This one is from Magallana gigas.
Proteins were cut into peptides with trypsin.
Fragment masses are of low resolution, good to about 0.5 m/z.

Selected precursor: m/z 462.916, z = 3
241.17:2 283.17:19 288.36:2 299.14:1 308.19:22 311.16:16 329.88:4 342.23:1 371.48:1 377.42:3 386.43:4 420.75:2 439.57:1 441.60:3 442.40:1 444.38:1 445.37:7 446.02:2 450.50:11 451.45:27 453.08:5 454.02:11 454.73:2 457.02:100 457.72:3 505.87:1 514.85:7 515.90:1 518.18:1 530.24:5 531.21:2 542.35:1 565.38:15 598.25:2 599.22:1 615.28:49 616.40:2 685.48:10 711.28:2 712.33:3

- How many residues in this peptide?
  The peptide is 11 residues long.

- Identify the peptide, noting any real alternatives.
  1. QETEQLKNQIR - 0.99

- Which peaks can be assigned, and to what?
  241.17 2 ?
283.17 19 ?
288.36 2 ?
299.14 1 ?
308.19 22 ?
311.16 16 ?
329.88 4 y5²⁺
342.23 1 ?
371.48 1 ?
377.42 3 ?
386.43 4 y6²⁺
420.75 2 ?
439.57 1 ?
441.60 3 ?
442.40 1 ?
444.38 1 ?
445.37 7 ?
446.02 2 ?
450.50 11 y7²⁺
451.45 27 ?
453.08 5 ?
454.02 11 ?
454.73 2 ?
457.02 100 prec-H2O³⁺
457.72 3 ?
505.87 1 ?
514.85 7 y8²⁺
515.90 1 ?
518.18 1 ?
530.24 5 y4
531.21 2 y4 iso1
542.35 1 ?
565.38 15 y9²⁺
598.25 2 ?
599.22 1 ?
615.28 49 ?
616.40 2 ?
685.48 10 ?
711.28 2 b6-H2O
712.33 3 b6-NH3